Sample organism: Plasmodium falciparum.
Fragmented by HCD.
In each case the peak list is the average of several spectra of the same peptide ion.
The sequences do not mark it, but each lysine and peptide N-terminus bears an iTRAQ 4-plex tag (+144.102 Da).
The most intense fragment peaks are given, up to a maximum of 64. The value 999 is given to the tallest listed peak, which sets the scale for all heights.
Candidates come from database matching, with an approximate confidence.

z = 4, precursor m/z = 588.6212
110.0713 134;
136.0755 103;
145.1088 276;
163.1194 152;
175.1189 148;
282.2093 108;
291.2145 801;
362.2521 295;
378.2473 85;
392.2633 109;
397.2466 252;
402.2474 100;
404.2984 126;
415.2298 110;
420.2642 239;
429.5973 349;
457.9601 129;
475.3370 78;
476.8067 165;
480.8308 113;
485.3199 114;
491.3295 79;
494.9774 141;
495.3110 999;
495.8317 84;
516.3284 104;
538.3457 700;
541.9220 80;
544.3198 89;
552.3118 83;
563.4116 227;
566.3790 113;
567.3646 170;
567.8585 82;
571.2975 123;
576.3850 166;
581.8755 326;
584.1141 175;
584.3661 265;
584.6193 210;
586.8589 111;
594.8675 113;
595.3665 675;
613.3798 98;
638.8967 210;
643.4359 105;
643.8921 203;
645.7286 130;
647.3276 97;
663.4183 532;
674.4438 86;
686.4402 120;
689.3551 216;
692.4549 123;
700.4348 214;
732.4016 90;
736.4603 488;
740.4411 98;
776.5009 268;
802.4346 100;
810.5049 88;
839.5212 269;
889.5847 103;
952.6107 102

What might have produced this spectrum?
KTGIKDNPLIFEKK
ID confidence: 0.99
Other possibilities: none

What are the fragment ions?
whole tag 145.1088, y2++ 282.2093, y1 291.2145, b7+++ 397.2466, int. EK 402.2474, y4++ 420.2642, b8+++ 429.5973, y5++ 476.8067, b5++ 480.8308, b6++ 538.3457, y2 563.4116, y7++ 581.8755, precursor-H2O++++ 584.1141, precursor-NH3++++ 584.3661, precursor-NH3++++ M+1 584.6193, b7-NH3++ 586.8589, b7++ 595.3665, y8++ 638.8967, b8++ 643.8921, y13+++ 645.7286, y3-H2O 674.4438, y3 692.4549, b9++ 700.4348, y4 839.5212, y5 952.6107

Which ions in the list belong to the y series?
y1, y2, y3, y4, y5, y7, y8 and y13.